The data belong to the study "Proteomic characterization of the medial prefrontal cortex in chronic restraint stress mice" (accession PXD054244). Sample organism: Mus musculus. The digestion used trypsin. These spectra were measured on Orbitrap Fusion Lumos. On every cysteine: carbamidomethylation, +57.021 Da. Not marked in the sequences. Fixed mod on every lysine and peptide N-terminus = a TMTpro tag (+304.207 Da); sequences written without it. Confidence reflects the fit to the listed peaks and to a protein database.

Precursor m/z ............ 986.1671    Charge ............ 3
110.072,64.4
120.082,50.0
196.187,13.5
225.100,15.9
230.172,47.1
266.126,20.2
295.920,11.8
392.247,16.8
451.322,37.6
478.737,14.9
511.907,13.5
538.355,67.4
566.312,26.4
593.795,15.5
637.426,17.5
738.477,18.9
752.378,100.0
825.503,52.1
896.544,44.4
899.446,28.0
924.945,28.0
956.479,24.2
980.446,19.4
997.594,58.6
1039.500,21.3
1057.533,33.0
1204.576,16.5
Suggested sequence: SSSADFGTFSTSQSHQTASTVSK [secure]
Modified residues: only the fixed ones
Theoretical neutral mass: 2955.4707 Da
Bond coverage: 13 of 22
Protein match: Arf-GAP domain and FG repeat-containing protein 1 (Agfg1, Q8K2K6)
Residues: 291-313
Protein's organism: Mus musculus
Measured neutral mass: 2955.479 Da
Peaks accounted for: 752.378 is b5; 538.355 is y2; 110.072 is imm H; 997.594 is y7; 825.503 is y5; 120.082 is imm F; 896.544 is y6; 451.322 is y1; 899.446 is b6; 566.312 is b3; 956.479 is b7; 1039.500 is b8-H2O; 266.126 is HQ internal; 980.446 is b16++; 738.477 is y4; 637.426 is y3; 392.247 is b1; 1204.576 is b9; 225.100 is SH internal